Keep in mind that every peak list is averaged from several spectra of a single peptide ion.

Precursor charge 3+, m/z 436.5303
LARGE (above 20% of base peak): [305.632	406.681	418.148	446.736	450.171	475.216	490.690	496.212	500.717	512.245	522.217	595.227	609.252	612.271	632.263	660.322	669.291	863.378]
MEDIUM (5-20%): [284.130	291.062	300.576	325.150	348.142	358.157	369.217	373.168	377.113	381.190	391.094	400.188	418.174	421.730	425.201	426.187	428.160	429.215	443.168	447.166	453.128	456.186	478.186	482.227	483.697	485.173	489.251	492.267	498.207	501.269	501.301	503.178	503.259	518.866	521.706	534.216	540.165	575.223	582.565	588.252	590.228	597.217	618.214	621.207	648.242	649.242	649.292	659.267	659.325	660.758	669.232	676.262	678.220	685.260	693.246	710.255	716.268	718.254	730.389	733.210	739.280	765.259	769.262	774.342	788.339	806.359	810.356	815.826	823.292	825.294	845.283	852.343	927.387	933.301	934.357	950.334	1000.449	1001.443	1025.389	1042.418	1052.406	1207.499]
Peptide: KHDDYHSYSR
Confidence: very high, 99%
PTMs: none
Chemical formula: C56H78N18O19
Monoisotopic mass: 1306.5691 Da
Backbone bonds with an ion: 7 of 9
Order not shown by the fragments: Y8-R10
Interpreted peaks:
325.150: y5++
348.142: y8+++
381.190: b3
406.681: y6++
425.201: y3
478.186: b4-H2O
496.212: b4
512.245: y4
521.706: y8++
590.228: y9++
632.263: y5-NH3
649.292: y5
659.267: b5
927.387: y7
1025.389: y8-NH3
1042.418: y8

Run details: The biological material was derived from Zea mays. The data were collected using CID fragmentation.